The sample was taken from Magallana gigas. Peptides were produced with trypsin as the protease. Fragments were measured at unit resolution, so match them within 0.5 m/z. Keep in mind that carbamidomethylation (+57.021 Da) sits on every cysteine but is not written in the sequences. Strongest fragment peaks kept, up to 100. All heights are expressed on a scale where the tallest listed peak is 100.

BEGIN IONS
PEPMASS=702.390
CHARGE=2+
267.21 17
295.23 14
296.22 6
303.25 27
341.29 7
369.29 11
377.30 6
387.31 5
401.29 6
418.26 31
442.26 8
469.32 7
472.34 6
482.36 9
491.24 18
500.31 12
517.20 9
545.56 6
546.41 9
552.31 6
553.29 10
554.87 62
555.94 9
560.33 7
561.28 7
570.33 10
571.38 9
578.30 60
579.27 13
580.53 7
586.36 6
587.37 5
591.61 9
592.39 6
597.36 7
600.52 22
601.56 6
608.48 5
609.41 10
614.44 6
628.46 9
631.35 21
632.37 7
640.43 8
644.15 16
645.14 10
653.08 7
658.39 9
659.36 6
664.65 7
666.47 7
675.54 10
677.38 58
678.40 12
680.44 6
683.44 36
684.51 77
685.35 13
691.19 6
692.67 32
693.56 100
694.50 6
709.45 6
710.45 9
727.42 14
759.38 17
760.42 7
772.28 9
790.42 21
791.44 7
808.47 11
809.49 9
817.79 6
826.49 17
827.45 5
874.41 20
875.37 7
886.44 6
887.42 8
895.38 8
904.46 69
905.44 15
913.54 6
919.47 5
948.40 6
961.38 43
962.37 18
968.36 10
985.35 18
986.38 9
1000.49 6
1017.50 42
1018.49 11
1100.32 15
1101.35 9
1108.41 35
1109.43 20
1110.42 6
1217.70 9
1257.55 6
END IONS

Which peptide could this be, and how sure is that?
VSSIINLVSNTEK
Confidence: near certain, 99%

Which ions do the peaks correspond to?
369.29 = b4-H2O, 377.30 = y3, 387.31 = b4, 472.34 = a5, 482.36 = b5-H2O, 491.24 = y4, 500.31 = b5, 560.33 = y5-H2O, 578.30 = y5, 579.27 = y5+i, 586.36 = a6, 597.36 = b6-NH3, 609.41 = y11^2, 614.44 = b6, 677.38 = y6, 678.40 = y6+i, 693.56 = p-H2O^2, 709.45 = b7-H2O, 710.45 = b7-NH3, 727.42 = b7, 790.42 = y7, 791.44 = y7+i, 808.47 = b8-H2O, 826.49 = b8, 827.45 = b8+i, 886.44 = y8-H2O, 887.42 = y8-NH3, 904.46 = y8, 905.44 = y8+i, 913.54 = b9, 1000.49 = y9-NH3, 1017.50 = y9, 1018.49 = y9+i, 1217.70 = y11, 1257.55 = b12

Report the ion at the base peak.
m/z 693.56 is labelled p-H2O^2, which refers to the whole peptide after loss of water.

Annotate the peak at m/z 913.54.
m/z 913.54: b9, the first 9 residues (VSSIINLVS), charge 1+.

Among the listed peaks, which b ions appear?
b4, b5, b6, b7, b8, b9 and b12.